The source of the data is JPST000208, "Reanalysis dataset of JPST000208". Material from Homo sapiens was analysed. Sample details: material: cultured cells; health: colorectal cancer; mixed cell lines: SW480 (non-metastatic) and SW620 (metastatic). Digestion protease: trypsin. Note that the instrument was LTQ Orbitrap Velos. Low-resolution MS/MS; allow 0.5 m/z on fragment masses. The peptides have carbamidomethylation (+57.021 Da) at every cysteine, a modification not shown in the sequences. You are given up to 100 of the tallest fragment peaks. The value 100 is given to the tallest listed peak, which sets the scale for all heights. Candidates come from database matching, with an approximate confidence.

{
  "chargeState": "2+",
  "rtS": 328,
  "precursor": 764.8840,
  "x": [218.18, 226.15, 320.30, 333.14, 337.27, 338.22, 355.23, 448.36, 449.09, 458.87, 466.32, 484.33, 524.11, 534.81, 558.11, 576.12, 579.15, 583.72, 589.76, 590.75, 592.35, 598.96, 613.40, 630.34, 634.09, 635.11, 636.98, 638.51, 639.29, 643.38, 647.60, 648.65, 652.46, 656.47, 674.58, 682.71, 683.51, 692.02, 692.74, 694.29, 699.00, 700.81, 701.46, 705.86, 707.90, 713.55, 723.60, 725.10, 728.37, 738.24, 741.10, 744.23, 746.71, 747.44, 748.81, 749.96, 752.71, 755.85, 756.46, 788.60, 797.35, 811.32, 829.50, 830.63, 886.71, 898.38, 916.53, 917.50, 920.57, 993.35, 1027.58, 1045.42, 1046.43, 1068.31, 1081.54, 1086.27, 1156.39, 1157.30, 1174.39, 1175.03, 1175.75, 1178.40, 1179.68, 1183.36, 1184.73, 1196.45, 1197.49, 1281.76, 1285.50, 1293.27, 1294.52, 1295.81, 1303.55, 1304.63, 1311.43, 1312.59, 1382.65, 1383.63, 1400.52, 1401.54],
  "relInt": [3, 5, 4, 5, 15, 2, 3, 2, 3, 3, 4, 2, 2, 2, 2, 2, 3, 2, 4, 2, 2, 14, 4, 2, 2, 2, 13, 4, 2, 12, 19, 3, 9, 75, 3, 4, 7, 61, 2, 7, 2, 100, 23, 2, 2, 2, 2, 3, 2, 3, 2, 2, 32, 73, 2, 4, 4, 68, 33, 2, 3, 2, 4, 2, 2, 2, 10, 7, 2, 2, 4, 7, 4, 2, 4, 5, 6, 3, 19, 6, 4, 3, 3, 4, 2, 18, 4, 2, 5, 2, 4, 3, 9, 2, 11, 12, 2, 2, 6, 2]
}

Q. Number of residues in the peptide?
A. 13 residues in total.

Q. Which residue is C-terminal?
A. K, that is, lysine.

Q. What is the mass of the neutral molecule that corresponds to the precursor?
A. Subtract 1.00728 from the m/z and multiply the result by 2: 1527.753 Da.

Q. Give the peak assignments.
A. 218.18 y2 +AK, 333.14 y3 +D, 829.50 y7, 916.53 y8 +S, 1045.42 y9 +E, 1174.39 y10 +E, 1303.55 y11 +E, 652.46 y11++, 1400.52 y12 +P, 700.81 y12++, 226.15 b2 +KP, 355.23 b3 +E, 797.35 b7, 1081.54 b9 +RK, 1196.45 b10 +D, 598.96 b10++, 1311.43 b11 +D, 656.47 b11++, 558.11 y5-H2O, 1156.39 y10-H2O, 1285.50 y11-H2O, 643.38 y11-H2O++, 337.27 b3-H2O, 1178.40 b10-H2O, 1294.52 b11-NH3, 692.02 b12++ or y12-H2O++, 755.85 precursor-H2O++, 830.63 y7 isotope, 917.50 y8 isotope, 1046.43 y9 isotope, 1157.30 y10-H2O isotope, 1197.49 b10 isotope, 1304.63 y11 isotope, 1312.59 b11 isotope, 1401.54 y12 isotope

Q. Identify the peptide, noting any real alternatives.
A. KPEEESPRKDDAK
Match probability: 0.99

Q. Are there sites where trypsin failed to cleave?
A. Yes: after R8 and K9 (2 in all).

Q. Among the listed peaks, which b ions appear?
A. b2, b3, b7, b9, b10 and b11.

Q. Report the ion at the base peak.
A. The peak at m/z 700.81 is the ion y12++, which here means the last 12 residues (PEEESPRKDDAK), charge 2+.